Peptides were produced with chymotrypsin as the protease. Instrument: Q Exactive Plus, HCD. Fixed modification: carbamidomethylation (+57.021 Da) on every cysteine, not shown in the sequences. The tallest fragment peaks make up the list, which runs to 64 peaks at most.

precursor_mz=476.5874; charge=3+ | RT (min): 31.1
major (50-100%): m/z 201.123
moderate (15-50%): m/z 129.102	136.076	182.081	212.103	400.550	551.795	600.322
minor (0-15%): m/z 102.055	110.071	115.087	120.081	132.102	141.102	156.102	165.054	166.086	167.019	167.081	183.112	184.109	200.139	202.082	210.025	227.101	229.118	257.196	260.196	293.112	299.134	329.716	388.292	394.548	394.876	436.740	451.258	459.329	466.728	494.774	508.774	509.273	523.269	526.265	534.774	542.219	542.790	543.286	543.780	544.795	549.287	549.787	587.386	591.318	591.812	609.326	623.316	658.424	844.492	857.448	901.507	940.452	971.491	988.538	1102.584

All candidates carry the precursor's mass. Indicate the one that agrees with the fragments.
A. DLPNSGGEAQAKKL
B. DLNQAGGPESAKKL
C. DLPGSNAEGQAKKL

A: DLPNSGGEAQAKKL. b and y ions that find a matching peak: 16 for A, 6 for B and 10 for C.

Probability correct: 99%
Annotated peaks: [(102.055, "imm(E)"), (132.102, "y1"), (184.109, "int PN-CO"), (200.139, "int AK"), (201.123, "a2"), (202.082, "int NS"), (212.103, "int PN"), (229.118, "b2"), (257.196, "int KK"), (260.196, "y2"), (299.134, "int PNS"), (329.716, "y6++"), (388.292, "y3"), (400.550, "y12+++"), (451.258, "y9++"), (459.329, "y4"), (494.774, "y10++"), (542.219, "int PNSGGE"), (542.790, "y11-H2O++"), (543.286, "y11-NH3++"), (551.795, "y11++"), (587.386, "y5"), (591.318, "y12-H2O++"), (591.812, "y12-NH3++"), (600.322, "y12++"), (658.424, "y6"), (844.492, "y8"), (901.507, "y9"), (988.538, "y10"), (1102.584, "y11")]